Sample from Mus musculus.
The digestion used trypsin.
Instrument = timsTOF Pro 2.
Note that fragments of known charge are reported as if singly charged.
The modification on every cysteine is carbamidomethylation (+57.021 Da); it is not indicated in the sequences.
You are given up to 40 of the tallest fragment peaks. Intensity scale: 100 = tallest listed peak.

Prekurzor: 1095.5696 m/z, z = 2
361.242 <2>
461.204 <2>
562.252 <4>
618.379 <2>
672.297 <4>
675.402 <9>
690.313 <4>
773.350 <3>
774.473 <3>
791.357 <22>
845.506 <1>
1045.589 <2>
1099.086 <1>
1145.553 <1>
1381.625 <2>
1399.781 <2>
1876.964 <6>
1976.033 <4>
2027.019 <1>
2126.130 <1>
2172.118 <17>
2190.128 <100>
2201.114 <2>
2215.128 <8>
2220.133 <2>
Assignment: DVVMTQTPASVSEAVGGTVTIK
Certainty: tentative
Lower-ranked matches: none in contention
Neutral mass: 2189.125 Da
Explained peaks:
361.242 <2> = y3
461.204 <2> = none
562.252 <4> = none
618.379 <2> = y6
672.297 <4> = none
675.402 <9> = y7
690.313 <4> = none
773.350 <3> = none
774.473 <3> = y8
791.357 <22> = none
845.506 <1> = y9
1045.589 <2> = none
1099.086 <1> = none
1145.553 <1> = none
1381.625 <2> = none
1399.781 <2> = none
1876.964 <6> = y19
1976.033 <4> = y20
2027.019 <1> = none
2126.130 <1> = none
2172.118 <17> = none
2190.128 <100> = precursor
2201.114 <2> = none
2215.128 <8> = none
2220.133 <2> = none